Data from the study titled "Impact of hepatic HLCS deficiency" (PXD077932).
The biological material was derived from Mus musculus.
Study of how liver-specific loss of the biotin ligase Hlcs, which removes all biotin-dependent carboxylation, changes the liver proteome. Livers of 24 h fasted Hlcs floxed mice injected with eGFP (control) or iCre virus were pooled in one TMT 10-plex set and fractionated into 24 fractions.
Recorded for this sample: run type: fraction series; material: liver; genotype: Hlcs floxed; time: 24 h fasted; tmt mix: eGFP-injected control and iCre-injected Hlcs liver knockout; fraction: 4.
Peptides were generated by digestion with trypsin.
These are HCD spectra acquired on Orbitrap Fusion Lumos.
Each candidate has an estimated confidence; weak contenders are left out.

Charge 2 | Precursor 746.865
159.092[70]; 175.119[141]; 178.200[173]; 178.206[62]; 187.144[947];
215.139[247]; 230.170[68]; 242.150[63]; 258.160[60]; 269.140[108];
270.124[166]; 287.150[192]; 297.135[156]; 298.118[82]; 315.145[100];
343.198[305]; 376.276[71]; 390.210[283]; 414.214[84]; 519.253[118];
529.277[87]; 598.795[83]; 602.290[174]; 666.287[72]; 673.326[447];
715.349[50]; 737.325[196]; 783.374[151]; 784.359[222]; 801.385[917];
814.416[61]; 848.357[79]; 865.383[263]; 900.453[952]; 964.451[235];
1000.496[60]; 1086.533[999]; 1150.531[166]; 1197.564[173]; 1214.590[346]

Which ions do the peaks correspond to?
- 175.12: y1
- 390.21: y4
- 519.25: y5
- 666.29: y6
- 737.33: y7
- 865.38: y8
- 964.45: y9
- 1150.53: y10
- 215.14: b2
- 343.20: b3
- 529.28: b4
- 602.29: y6-CH4SO
- 673.33: y7-CH4SO
- 801.39: y8-CH4SO
- 848.36: y8-NH3
- 900.45: y9-CH4SO
- 1086.53: y10-CH4SO
- 1214.59: y11-CH4SO
- 187.14: a2
- 414.21: QWV internal
- 159.09: Imm-W

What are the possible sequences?
TIQWVQAM(ox)EGSAR
Reliability: near certain

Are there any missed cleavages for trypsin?
None were missed.

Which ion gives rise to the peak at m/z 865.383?
m/z: 865.383 | Ion: y8 | Description: the last 8 residues (QAMEGSAR), charge 1+

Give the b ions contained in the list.
b2, b3 and b4.